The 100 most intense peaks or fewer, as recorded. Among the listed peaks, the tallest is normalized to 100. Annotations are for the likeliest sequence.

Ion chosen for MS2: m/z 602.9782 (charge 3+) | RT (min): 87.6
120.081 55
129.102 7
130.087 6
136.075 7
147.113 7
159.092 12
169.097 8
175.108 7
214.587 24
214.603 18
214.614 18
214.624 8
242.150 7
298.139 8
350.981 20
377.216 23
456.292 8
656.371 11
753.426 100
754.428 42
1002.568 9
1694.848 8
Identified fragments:
ion	m/z
y4+	456.292
y6+	656.371
y7+	753.426
y7++	377.216
int. PA	169.097
int. QL	242.150
int. PAE	298.139
F immonium	120.081
y7+ isotope	754.428
Assignment: FGMSGSFQLVPAEALPR - possible, 60%
Measured neutral mass: 1805.913 Da

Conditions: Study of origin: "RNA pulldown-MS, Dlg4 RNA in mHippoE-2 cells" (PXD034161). The material is from Mus musculus. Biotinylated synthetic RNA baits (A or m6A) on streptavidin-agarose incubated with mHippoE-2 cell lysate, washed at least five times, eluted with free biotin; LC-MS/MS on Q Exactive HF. Experimental condition: strain: mHippoE-2; material: hippocampal cell line lysate; extract: RNA pulldown, streptavidin-agarose, biotin elution. Cleavage enzyme: trypsin. Instrument = Q Exactive HF.